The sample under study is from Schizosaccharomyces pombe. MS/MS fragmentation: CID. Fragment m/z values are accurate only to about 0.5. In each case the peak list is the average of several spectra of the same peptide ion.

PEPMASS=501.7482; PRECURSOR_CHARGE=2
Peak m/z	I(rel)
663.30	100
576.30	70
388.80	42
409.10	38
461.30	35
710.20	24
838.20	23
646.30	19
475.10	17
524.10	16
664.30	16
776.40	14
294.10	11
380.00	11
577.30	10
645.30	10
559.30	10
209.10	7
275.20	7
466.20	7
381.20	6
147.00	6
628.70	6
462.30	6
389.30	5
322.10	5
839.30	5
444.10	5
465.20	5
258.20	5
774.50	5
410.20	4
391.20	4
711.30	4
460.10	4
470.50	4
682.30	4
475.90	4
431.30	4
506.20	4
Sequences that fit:
1) EPLSDWQK (99%)
Intensity explained: 70%
Backbone bonds with an ion: 6 of 7
From protein: Pyruvate kinase (pyk1, Q10208)
Protein's organism: Schizosaccharomyces pombe
Order not fixed by the main ion series: E1-P2
Annotated peaks:
| m/z | ion |
|---|---|
| 663.30 | y(5) |
| 576.30 | y(4) |
| 388.80 | y(6)^2+ |
| 461.30 | y(3) |
| 710.20 | b(6)-H2O |
| 646.30 | y(5)-NH3 |
| 524.10 | b(5)-H2O |
| 664.30 | y(5) iso1 |
| 776.40 | y(6) |
| 577.30 | y(4) iso1 |
| 645.30 | y(5)-H2O |
| 559.30 | y(4)-NH3 |
| 209.10 | b(2)-H2O |
| 275.20 | y(2) |
| 147.00 | y(1) |
| 462.30 | y(3) iso1 |
| 322.10 | b(3)-H2O |
| 258.20 | y(2)-NH3 |
| 711.30 | b(6)-H2O iso1 |